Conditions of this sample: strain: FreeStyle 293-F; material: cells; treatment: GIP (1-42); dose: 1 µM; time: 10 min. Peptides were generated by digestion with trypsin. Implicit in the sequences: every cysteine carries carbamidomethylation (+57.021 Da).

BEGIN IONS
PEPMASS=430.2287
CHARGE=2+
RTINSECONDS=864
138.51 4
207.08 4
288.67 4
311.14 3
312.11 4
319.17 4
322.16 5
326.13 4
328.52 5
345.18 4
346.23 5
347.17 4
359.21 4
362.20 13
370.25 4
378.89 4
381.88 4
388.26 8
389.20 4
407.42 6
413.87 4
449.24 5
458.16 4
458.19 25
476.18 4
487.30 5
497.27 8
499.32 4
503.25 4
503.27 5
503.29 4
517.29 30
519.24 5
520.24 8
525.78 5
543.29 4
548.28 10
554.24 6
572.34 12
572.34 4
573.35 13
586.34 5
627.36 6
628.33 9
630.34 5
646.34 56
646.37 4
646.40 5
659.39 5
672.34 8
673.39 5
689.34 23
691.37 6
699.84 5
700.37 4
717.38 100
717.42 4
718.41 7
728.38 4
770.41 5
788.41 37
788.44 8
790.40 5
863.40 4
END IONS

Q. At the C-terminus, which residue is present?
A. It is lysine (K).

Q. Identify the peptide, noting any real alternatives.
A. AAAEEQIK
Assignment confidence: very high

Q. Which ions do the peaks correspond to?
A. 370.25 = y(3)-18 | 388.26 = y(3) | 458.19 = int(AEEQ) | 517.29 = y(4) | 628.33 = y(5)-18 | 646.34 = y(5) | 717.38 = y(6) | 770.41 = y(7)-18 | 788.41 = y(7)

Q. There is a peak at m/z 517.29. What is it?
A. m/z 517.29 represents y(4), namely the last 4 residues (EQIK), charge 1+.

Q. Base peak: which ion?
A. Identity of m/z 717.38: y(6) - the last 6 residues (AEEQIK), charge 1+.